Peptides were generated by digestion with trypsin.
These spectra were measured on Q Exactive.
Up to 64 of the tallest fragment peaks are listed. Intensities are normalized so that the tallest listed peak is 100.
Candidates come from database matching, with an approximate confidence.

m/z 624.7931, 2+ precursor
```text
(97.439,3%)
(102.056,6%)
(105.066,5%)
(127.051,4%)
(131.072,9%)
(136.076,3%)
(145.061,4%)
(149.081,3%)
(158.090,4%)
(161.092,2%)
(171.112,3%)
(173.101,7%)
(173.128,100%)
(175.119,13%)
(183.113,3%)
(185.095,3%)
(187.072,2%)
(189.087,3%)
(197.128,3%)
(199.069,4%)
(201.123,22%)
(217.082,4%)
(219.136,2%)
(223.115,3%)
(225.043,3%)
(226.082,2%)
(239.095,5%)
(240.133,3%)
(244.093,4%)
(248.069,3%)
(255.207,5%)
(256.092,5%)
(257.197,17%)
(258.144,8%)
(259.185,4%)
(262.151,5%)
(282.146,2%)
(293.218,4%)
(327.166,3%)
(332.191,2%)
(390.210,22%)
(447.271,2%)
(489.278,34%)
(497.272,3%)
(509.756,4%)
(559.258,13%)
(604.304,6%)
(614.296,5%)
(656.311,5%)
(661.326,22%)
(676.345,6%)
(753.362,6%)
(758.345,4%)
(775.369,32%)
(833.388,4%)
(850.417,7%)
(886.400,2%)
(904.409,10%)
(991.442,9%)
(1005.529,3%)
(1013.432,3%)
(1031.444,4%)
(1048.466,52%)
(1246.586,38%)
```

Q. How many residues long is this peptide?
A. The peptide has 13 residues.

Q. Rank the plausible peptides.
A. SIGSENGDVGASR
Confidence in the match: firm

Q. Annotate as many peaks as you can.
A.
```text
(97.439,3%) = unassigned
(102.056,6%) = immonium E
(105.066,5%) = unassigned
(127.051,4%) = internal-GS-H2O
(131.072,9%) = unassigned
(136.076,3%) = unassigned
(145.061,4%) = internal-GS
(149.081,3%) = unassigned
(158.090,4%) = y(1)-NH3
(161.092,2%) = unassigned
(171.112,3%) = internal-IG
(173.101,7%) = unassigned
(173.128,100%) = a(2)
(175.119,13%) = y(1)
(183.113,3%) = b(2)-H2O
(185.095,3%) = unassigned
(187.072,2%) = unassigned
(189.087,3%) = internal-SE-CO
(197.128,3%) = unassigned
(199.069,4%) = internal-SE-H2O
(201.123,22%) = b(2)
(217.082,4%) = internal-SE
(219.136,2%) = unassigned
(223.115,3%) = unassigned
(225.043,3%) = unassigned
(226.082,2%) = internal-EN-H2O
(239.095,5%) = unassigned
(240.133,3%) = b(3)-H2O
(244.093,4%) = internal-EN
(248.069,3%) = unassigned
(255.207,5%) = unassigned
(256.092,5%) = unassigned
(257.197,17%) = unassigned
(258.144,8%) = b(3)
(259.185,4%) = unassigned
(262.151,5%) = y(2)
(282.146,2%) = unassigned
(293.218,4%) = unassigned
(327.166,3%) = b(4)-H2O
(332.191,2%) = unassigned
(390.210,22%) = y(4)
(447.271,2%) = unassigned
(489.278,34%) = y(5)
(497.272,3%) = unassigned
(509.756,4%) = unassigned
(559.258,13%) = unassigned
(604.304,6%) = y(6)
(614.296,5%) = unassigned
(656.311,5%) = unassigned
(661.326,22%) = y(7)
(676.345,6%) = unassigned
(753.362,6%) = unassigned
(758.345,4%) = y(8)-NH3
(775.369,32%) = y(8)
(833.388,4%) = unassigned
(850.417,7%) = unassigned
(886.400,2%) = y(9)-H2O
(904.409,10%) = y(9)
(991.442,9%) = y(10)
(1005.529,3%) = unassigned
(1013.432,3%) = unassigned
(1031.444,4%) = y(11)-NH3
(1048.466,52%) = y(11)
(1246.586,38%) = unassigned
```
Further peaks fit a co-eluting peptide: RNSSNPPPPAAAA, 2+, precursor 625.32. Ions: y(2) 161.092, y(6) 497.272, b(5) 559.258, b(6) 656.311, b(7) 753.362, b(8) 850.417